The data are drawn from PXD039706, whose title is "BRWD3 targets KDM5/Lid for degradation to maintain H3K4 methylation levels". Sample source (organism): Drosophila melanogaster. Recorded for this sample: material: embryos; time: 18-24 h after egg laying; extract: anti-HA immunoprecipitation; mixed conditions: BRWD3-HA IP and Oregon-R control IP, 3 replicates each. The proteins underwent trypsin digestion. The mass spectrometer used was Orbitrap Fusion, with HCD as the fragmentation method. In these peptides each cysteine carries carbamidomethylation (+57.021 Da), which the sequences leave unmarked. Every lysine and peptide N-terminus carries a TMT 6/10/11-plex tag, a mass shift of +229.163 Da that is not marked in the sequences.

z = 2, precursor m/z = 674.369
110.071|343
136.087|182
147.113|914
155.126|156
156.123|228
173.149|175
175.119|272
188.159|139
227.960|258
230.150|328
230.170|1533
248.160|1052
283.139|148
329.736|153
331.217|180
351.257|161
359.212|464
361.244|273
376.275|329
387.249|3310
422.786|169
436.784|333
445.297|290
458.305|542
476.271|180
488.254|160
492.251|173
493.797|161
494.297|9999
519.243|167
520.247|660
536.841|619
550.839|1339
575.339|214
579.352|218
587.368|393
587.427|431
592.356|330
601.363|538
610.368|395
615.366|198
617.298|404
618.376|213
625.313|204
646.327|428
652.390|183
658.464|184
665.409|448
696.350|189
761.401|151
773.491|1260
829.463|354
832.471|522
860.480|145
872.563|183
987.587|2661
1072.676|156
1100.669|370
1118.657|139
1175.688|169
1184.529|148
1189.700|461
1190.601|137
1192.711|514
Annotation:
y1 +K: 376.275
y3 +FE: 652.390
y5 +HA: 860.480
b1 +E: 359.212
b2 +E: 488.254
b3 +H: 625.313
b4 +A: 696.350
a1: 331.217
H immonium: 110.071
cleaved tag: 230.170
Best hit: EEHAFEK (fairly high, 90%)
Elemental formula: C55[13C]8H96N12[15N]2O18; Share of listed intensity explained: 10%; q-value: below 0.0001; Protein match: Autophagy-related 8a, isoform A (Atg8a, Q9W2S2); Species: Drosophila melanogaster; Observed mass: 1346.723 Da; Residues the ladder does not order: F5-E6